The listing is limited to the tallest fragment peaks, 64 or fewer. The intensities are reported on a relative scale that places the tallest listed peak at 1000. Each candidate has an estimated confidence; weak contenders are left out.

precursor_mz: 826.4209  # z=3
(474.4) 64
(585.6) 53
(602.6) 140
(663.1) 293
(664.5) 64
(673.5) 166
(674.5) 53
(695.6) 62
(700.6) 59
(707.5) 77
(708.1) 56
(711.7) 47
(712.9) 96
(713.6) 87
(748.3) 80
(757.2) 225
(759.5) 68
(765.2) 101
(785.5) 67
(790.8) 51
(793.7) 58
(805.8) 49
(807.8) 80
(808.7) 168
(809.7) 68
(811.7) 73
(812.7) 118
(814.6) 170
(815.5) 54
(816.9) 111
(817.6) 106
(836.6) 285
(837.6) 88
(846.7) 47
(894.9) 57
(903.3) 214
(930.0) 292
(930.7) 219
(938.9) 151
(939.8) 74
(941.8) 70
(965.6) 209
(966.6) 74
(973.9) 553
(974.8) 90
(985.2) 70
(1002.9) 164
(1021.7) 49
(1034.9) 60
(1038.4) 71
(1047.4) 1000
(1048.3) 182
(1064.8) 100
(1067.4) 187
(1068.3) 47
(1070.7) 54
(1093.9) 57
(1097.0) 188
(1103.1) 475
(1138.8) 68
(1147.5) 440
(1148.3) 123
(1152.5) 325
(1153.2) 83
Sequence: AITVFSPDGHLFQVEYAQEAVR (high)
PTMs: none; Molecular formula: C113H169N29O34; Precursor error: +0.9 ppm; Explained intensity: 54%; Cleavages seen: 13 of 21; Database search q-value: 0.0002; Species: Selaginella moellendorffii; Residues the ladder does not order: A1-I2, S6-L11, F12-Q13, A20-V21
Peaks accounted for:
- y4+, 474.4
- y5+, 602.6
- y6+, 673.5
- y6+ iso1, 674.5
- b13++, 707.5
- b14-H2O++, 748.3
- b14++, 757.2
- b15-H2O++, 812.7
- y7+, 836.6
- y7+ iso1, 837.6
- b16++, 903.3
- b17++, 938.9
- y8+, 965.6
- y8+ iso1, 966.6
- y17++, 973.9
- b18++, 1002.9
- y18++, 1047.4
- y9+, 1064.8
- b19++, 1067.4
- y19++, 1097.0
- b11+, 1138.8
- y20++, 1147.5
- b21++, 1152.5

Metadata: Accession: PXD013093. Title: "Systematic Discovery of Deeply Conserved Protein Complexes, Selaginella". The analysed material came from Selaginella moellendorffii. Experimental condition: run type: fraction series; material: green tissue; extract: native protein extract, size exclusion chromatography; fraction: SEC fraction 05. The digesting enzyme was trypsin. Instrument: Orbitrap Fusion Lumos. Fragment m/z values are accurate only to about 0.5.